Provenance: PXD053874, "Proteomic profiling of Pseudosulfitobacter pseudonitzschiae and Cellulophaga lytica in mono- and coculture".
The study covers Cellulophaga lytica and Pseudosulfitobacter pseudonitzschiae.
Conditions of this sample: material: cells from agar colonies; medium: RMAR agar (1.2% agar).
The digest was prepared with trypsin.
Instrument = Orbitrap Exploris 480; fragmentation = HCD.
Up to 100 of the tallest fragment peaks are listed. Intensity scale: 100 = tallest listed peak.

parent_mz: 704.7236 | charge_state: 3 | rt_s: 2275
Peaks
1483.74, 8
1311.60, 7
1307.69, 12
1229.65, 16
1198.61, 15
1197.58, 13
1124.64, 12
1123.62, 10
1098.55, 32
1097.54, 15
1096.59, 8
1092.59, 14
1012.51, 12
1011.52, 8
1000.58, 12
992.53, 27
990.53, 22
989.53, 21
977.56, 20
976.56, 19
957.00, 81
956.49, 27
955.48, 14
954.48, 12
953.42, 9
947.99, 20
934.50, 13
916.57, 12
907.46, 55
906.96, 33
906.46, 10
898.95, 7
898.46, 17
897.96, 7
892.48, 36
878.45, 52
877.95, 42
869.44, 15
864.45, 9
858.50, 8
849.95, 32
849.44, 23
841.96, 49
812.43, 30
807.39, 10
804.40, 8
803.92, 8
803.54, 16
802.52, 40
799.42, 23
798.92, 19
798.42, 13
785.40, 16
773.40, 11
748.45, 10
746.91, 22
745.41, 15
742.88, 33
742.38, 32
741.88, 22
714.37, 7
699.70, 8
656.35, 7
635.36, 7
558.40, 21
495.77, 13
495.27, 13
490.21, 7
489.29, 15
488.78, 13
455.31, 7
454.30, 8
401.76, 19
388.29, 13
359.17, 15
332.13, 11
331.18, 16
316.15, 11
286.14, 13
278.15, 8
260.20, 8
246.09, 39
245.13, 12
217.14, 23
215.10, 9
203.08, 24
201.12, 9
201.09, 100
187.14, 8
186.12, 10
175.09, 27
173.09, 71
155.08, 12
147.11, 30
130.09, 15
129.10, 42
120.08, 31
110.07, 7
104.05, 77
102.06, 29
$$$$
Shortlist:
* LHREVIVEFPFEVVAEAK (prob. 90%)
Modifications: none
Formula: C99H154N24O27
Calculated monoisotopic mass: 2111.1415 Da
Error: +3.5 ppm
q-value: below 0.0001
Protein match: Large ribosomal subunit protein bL9 (rplI, F0RHN5)
Residues: 133-150
Organism: Cellulophaga lytica
Residues the ladder does not order: L1-V5, V7-E8, E12-A17
Annotated peaks:
102.06  imm. E
110.07  imm. H
120.08  imm. F
129.10  y1-H2O
130.09  y1-NH3
147.11  y1
201.12  y2-NH3
488.78  b8(2+)
489.29  b8(2+) isotope
495.27  y9(2+)
495.77  y9(2+) isotope
635.36  b5
745.41  y7
748.45  b6
892.48  y8
976.56  b8
977.56  b8 isotope
989.53  y9
990.53  y9 isotope
1123.62  b9
Looks chimeric with: GGMIMMGKDFENPFGIKLK, charge 3, m/z 705.03; its peaks: b3 246.09, y2 260.20, b4 359.17, y3 388.29, y5 558.40, y7 802.52, y11 1307.69